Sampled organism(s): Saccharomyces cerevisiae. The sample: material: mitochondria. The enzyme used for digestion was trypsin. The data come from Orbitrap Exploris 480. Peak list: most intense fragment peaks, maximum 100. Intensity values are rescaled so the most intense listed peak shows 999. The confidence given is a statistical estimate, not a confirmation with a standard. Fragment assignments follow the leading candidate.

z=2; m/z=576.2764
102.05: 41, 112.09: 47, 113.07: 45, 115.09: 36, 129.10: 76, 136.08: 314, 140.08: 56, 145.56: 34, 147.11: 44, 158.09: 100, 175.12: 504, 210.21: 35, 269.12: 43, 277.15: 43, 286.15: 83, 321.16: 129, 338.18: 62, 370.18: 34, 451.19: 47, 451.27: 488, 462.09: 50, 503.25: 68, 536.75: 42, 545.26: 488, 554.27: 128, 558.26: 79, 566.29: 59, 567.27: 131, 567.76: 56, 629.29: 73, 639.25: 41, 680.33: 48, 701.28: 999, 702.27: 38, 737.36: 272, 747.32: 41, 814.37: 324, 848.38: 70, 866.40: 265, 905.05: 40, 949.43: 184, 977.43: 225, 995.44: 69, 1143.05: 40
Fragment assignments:
102.05	a1
112.09	R-NH3 immonium
136.08	Y immonium
158.09	y1-NH3
175.12	y1
269.12	b2-NH3
277.15	internal LY
286.15	b2
321.16	y2-NH3
338.18	y2
451.27	y3
503.25	y8-NH3 2+
566.29	y4
567.27	prec-H2O 2+
567.76	prec-NH3 2+
680.33	y5
701.28	b6
737.36	y6
814.37	b7
848.38	y7-H2O
866.40	y7
949.43	a8
977.43	b8
Rank 1: (fo)-TREGNDLYR
Assignment confidence: 0.70
Also possible: T(fo)REGNDLYR, 0.10
Observed mass: 1150.538 Da